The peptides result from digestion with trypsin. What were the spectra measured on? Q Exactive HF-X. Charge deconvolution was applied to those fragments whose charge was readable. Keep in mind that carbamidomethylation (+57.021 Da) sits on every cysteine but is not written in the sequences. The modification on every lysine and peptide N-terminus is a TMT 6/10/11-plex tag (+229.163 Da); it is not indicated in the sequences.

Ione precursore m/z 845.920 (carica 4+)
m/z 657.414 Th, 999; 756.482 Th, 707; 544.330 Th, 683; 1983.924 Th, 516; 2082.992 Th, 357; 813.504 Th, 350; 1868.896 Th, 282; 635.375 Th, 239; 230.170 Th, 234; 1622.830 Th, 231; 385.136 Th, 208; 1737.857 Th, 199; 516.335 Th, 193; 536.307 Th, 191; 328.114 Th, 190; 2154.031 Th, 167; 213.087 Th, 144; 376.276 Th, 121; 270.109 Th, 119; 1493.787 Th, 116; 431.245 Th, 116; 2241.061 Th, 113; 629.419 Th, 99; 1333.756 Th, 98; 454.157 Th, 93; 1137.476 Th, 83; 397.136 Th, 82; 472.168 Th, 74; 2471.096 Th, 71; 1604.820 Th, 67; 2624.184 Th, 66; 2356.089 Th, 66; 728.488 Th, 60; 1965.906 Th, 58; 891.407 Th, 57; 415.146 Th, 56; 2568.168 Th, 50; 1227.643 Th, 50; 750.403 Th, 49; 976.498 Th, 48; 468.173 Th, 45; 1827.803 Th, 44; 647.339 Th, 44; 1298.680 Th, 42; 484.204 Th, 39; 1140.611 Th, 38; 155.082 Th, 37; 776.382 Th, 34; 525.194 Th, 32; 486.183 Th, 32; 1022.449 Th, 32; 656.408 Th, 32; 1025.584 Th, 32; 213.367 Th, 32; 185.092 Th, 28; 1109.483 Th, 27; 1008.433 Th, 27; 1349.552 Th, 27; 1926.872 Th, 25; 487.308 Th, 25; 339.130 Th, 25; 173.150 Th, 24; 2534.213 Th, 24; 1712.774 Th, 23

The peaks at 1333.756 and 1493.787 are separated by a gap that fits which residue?
Here the gap is 160.031, a match for cysteine (C) with carbamidomethylation with its residue mass of 160.031.

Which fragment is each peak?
[(155.082, "internal GP"), (185.092, "internal PD-CO"), (213.087, "internal PD"), (230.170, "intact tag"), (270.109, "internal GPD"), (328.114, "internal PDD"), (376.276, "y1"), (385.136, "internal GPDD"), (415.146, "internal PDDS"), (431.245, "b3"), (486.183, "internal PDDSA"), (487.308, "internal KE"), (516.335, "a4"), (536.307, "y2"), (544.330, "b4"), (629.419, "a5"), (635.375, "y3"), (647.339, "internal ECK"), (657.414, "b5"), (728.488, "a6"), (750.403, "y4"), (756.482, "b6"), (776.382, "internal ECKE"), (813.504, "b7"), (976.498, "y6"), (1025.584, "b9"), (1140.611, "b10"), (1227.643, "b11"), (1298.680, "b12"), (1333.756, "y7"), (1493.787, "y8"), (1604.820, "y9-H2O"), (1622.830, "y9"), (1737.857, "y10"), (1868.896, "y11"), (1965.906, "y12-H2O"), (1983.924, "y12"), (2082.992, "y13"), (2154.031, "y14"), (2241.061, "y15"), (2356.089, "y16"), (2471.096, "y17"), (2534.213, "b20"), (2568.168, "y18")]

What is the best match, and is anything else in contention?
GSGIIVGPDDSAVDMDECKEPDVCK
Match probability: 0.99

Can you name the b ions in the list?
b3, b4, b5, b6, b7, b9, b10, b11, b12 and b20.

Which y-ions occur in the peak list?
y1, y2, y3, y4, y6, y7, y8, y9, y10, y11, y12, y13, y14, y15, y16, y17 and y18.

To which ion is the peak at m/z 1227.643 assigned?
The signal at m/z 1227.643 corresponds to b11, namely the first 11 residues (GSGIIVGPDDS), charge 1+.

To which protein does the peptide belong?
Fibrillin-1 (FBN1, P35555), residues 2114 to 2138.